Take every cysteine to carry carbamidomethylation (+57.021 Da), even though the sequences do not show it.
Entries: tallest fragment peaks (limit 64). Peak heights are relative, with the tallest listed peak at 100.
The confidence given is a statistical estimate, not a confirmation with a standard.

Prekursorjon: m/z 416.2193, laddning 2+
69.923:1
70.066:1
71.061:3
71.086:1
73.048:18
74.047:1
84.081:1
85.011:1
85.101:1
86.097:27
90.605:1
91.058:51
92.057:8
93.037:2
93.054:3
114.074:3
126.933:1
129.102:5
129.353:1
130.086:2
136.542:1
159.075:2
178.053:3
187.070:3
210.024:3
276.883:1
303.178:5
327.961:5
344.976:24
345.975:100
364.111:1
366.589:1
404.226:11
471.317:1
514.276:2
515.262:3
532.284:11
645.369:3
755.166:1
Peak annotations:
y3 +GAR	303.178
y4 +T	404.226
y5 +Q	532.284
y6 +I	645.369
b2 +AD	187.070
y5-H2O	514.276
y5-NH3	515.262
a2	159.075
Imm-L/I	86.097
Top hit: ADIQTGAR (99%)
PTMs: none
Explained intensity: 21%
Cleavages seen: 4 of 7

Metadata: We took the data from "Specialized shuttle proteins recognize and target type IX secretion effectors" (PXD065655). Sample organism: Flavobacterium johnsoniae. Sample conditions: strain: CJ1827 (streptomycin-resistant derivative of ATCC 17061); material: cell lysate; medium: Casitone Yeast Extract (CYE); extract: anti-GFP co-immunoprecipitation after DSSO cross-linking. The protease here was trypsin. Acquired on Q Exactive Plus. Processing: isotope clusters collapsed and converted to charge 1; other peaks left as measured.